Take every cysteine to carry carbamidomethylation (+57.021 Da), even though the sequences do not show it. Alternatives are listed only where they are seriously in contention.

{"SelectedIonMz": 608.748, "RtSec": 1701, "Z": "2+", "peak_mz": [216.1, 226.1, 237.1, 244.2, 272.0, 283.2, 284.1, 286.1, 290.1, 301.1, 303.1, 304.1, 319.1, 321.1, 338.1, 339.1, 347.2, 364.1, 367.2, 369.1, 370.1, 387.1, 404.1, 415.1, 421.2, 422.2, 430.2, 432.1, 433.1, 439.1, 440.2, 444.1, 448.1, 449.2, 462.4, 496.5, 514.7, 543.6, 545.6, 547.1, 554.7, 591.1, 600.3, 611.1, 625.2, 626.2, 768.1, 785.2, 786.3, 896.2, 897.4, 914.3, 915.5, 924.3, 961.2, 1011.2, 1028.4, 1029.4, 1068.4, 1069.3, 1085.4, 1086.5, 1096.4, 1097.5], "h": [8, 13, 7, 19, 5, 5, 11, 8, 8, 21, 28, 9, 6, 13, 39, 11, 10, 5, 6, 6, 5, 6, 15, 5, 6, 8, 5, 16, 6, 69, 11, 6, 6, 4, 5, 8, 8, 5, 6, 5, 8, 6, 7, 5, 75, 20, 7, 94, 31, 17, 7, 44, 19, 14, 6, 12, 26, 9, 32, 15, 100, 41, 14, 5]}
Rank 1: MGNECWTYR
Chance of being right: 0.99
Alternative assignments: none found
Mods: only the fixed ones; Molecular formula: C51H73N15O16S2; Theoretical neutral mass: 1215.4801 Da; Matched intensity: 72%; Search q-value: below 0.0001; Protein: Plipastatin synthase subunit B (ppsB, P39846); Location: 490-498; Organism: Bacillus subtilis; Measured neutral mass: 1215.481 Da; Order not fixed by the main ion series: Y8-R9
Explained peaks:
286.1  b3-NH3
303.1  b3
321.1  y2-NH3
338.1  y2
404.1  a4
415.1  b4-NH3
421.2  y3-H2O
422.2  y3-NH3
432.1  b4
433.1  b4 iso1
439.1  y3
440.2  y3 iso1
514.7  y7^2
625.2  y4
626.2  y4 iso1
785.2  y5
786.3  y5 iso1
896.2  y6-H2O
914.3  y6
915.5  y6 iso1
1028.4  y7
1029.4  y7 iso1
1068.4  y8-NH3
1069.3  y8-NH3 iso1
1085.4  y8
1086.5  y8 iso1

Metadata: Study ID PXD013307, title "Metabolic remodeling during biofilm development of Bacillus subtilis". The sample is from Bacillus subtilis subsp. subtilis NCIB 3610 = ATCC 6051 = DSM 10. Digestion of the proteins employed trypsin. Ion dissociation was performed by HCD. Low-resolution MS/MS; allow 0.5 m/z on fragment masses.